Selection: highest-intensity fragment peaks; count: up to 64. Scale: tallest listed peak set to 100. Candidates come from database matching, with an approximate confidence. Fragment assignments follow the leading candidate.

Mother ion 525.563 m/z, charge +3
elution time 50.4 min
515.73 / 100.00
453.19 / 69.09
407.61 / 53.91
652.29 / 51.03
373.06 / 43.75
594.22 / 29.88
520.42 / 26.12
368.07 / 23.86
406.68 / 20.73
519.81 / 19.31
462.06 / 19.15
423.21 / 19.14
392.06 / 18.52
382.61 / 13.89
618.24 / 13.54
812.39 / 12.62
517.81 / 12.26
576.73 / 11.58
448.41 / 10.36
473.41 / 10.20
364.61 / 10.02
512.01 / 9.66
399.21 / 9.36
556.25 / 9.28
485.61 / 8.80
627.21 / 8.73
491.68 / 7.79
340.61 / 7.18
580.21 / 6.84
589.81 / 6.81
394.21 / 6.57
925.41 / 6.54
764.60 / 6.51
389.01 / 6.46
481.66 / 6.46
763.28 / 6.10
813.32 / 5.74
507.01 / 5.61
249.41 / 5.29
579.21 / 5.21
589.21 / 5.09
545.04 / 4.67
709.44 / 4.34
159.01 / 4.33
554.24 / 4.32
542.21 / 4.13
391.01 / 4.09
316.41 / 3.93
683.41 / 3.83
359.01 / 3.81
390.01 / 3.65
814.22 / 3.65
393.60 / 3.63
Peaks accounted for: 423.21 (y3 +TFR); 652.29 (y6 +GGD); 812.39 (y7 +C[Carbamidomethyl]); 406.68 (y7^2+); 925.41 (y8 +L); 512.01 (y9^2+ +P); 159.01 (b2 +TG); 763.28 (b7); 382.61 (b7^2+); 462.06 (b8^2+ +C[Carbamidomethyl]); 576.73 (b11^2+ +GGD); 627.21 (b12^2+ +T); 373.06 (b7-18^2+); 453.19 (b8-18^2+); 618.24 (b12-18^2+); 813.32 (y7 isotope)
Interpretation: TGPHC[Carbamidomethyl]PLC[Carbamidomethyl]GGDTFR (99%)
Modifications: carbamidomethylation on C5 and carbamidomethylation on C8
Elemental formula: C65H99N21O21S2
Calculated mass: 1573.6766 Da
Explained intensity: 41%
Cleavages seen: 7 of 13
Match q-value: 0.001
Stretches of unproven order: T1-G2, P3-C5, G9-D11, F13-R14

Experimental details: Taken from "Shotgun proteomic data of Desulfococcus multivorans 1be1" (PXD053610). The sample analysed here came from Desulfococcus multivorans DSM 2059. Sample conditions: strain: 1be1 (DSM 2059); material: cells; extract: whole-cell lysate, tryptic digest (soluble proteins, shotgun). Enzymatic digestion was performed using trypsin. Acquisition was done on Bruker Daltonics amaZon series. Expect fragment mass errors of up to 0.5 m/z.